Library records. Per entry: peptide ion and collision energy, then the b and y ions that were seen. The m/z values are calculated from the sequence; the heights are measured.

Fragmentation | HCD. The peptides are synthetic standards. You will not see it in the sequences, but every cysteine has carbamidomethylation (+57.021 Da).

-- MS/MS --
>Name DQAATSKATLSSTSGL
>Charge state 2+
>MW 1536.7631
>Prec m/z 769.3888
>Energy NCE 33
132.102 210 y(1), 189.123 270 y(2), 244.093 999 b(2), 276.155 270 y(3), 315.130 669 b(3), 377.203 70 y(4), 386.167 190 b(4), 437.717 20 b(9)^2+
464.235 40 y(5), 487.215 90 b(5), 494.259 20 b(10)^2+, 537.775 30 b(11)^2+, 551.267 50 y(6), 574.247 30 b(6), 664.351 30 y(7), 702.342 30 b(7)
711.875 10 y(15)^2+, 765.399 10 y(8), 773.379 100 b(8), 874.427 120 b(9), 964.531 30 y(10), 987.511 90 b(10), 1051.563 50 y(11), 1074.543 30 b(11)
1152.611 60 y(12), 1161.575 20 b(12), 1223.648 40 y(13), 1294.685 30 y(14)

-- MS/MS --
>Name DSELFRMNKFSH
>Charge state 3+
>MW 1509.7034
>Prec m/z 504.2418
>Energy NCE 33
156.077 999 y(1), 203.066 200 b(2), 243.109 270 y(2), 332.109 70 b(3), 390.177 90 y(3), 460.232 100 y(7)^2+, 518.272 30 y(4), 533.766 360 y(8)^2+
590.308 390 y(9)^2+, 654.830 260 y(10)^2+, 763.356 20 y(6)

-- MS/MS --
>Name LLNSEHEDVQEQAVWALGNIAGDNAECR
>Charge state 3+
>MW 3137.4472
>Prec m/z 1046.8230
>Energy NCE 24
175.119 40 y(1), 227.175 10 b(2), 335.150 130 y(2), 341.218 10 b(3), 464.192 110 y(3), 535.229 80 y(4), 583.278 20 b(10)^2+, 645.299 60 y(12)^2+
647.799 50 b(11)^2+, 649.272 160 y(5), 680.817 40 y(13)^2+, 694.352 20 b(6), 711.828 220 b(12)^2+, 747.347 699 b(13)^2+, 764.299 100 y(6), 773.857 130 y(14)^2+
796.881 350 b(14)^2+, 821.321 749 y(7), 823.394 30 b(7), 889.921 400 b(15)^2+, 892.358 999 y(8), 925.439 529 b(16)^2+, 938.421 30 b(8), 981.981 140 b(17)^2+
1005.442 170 y(9), 1010.492 90 b(18)^2+, 1037.490 100 b(9), 1067.514 80 b(19)^2+, 1119.485 250 y(10), 1124.056 420 b(20)^2+, 1159.574 30 b(21)^2+, 1165.548 80 b(10)
1176.506 709 y(11), 1289.590 280 y(12), 1291.588 40 y(23)^2+, 1294.591 60 b(11), 1360.627 190 y(13), 1422.650 70 b(12), 1493.687 110 b(13), 1546.707 150 y(14)
1592.755 230 b(14), 1645.775 20 y(15), 1778.834 40 b(15), 1849.871 40 b(16), 1962.956 10 b(17)

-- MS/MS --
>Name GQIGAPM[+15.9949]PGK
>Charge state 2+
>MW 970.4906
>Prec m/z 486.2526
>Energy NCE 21
186.087 779 b(2), 299.171 230 b(3), 301.187 170 y(3), 356.193 30 b(4), 393.713 190 y(8)^2+, 427.230 100 b(5), 545.275 360 y(5), 616.312 90 y(6)
671.318 80 b(7), 673.334 999 y(7), 786.418 599 y(8)